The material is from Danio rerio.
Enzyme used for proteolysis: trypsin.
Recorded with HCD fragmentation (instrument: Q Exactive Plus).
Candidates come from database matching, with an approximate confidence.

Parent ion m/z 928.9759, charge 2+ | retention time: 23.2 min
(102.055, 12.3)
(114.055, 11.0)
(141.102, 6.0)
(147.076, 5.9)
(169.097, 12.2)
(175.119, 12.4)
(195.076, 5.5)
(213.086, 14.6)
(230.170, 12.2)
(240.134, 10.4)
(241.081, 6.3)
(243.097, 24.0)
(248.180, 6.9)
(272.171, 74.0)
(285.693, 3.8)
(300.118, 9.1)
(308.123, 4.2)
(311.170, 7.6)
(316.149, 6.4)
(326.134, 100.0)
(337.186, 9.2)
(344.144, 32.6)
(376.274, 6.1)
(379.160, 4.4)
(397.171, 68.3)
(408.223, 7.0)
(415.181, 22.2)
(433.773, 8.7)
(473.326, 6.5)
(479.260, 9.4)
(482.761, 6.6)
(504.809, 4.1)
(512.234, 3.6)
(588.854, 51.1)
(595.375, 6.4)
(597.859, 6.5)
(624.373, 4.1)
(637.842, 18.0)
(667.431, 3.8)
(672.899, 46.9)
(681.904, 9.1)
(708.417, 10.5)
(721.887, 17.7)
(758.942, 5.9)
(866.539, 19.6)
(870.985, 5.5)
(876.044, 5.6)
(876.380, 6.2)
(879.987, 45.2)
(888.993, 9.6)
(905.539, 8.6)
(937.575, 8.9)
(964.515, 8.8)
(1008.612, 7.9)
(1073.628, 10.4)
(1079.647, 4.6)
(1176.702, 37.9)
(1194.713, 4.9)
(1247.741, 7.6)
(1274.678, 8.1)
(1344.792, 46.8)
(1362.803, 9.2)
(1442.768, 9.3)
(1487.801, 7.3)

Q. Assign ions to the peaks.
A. y1 at 175.119, y2 at 272.171, y6 at 964.515, y10 at 1274.678, y10²⁺ at 637.842, y12 at 1442.768, y12²⁺ at 721.887, b1 at 114.055, b2 at 243.097, b3 at 344.144, b4 at 415.181, b5 at 512.234, y6-H3PO4 at 866.539, y7-H3PO4 at 937.575, y8-H3PO4 at 1008.612, y8-H3PO4²⁺ at 504.809, y9-H3PO4 at 1079.647, y10-H3PO4 at 1176.702, y10-H3PO4²⁺ at 588.854, y11-H3PO4 at 1247.741, y11-H3PO4²⁺ at 624.373, y12-H3PO4 at 1344.792, y12-H3PO4²⁺ at 672.899, y13-H3PO4²⁺ at 708.417, y14-H3PO4²⁺ at 758.942, b3-H2O at 326.134, b4-H2O at 397.171, b14-H3PO4 at 1487.801, a3 at 316.149, precursor-H3PO4²⁺ at 879.987, AP-CO internal at 141.102, AP internal at 169.097, APA internal at 240.134, APAA internal at 311.170, APAP internal at 337.186, PAPAA internal at 408.223, PAPAAA internal at 479.260, immonium E at 102.055, whole tag at 230.170

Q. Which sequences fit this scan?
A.
1. (ac)-AETAPAPAAAPAK(tmt)S(ph)PR	0.99

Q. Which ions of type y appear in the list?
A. y1, y2, y6, y10 and y12.

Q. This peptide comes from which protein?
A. Histone H1 (histh1l1, Q568D0), residues 2 to 17.

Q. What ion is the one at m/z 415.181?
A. Peak at m/z 415.181, assigned b4: the first 4 residues (AETA), charge 1+.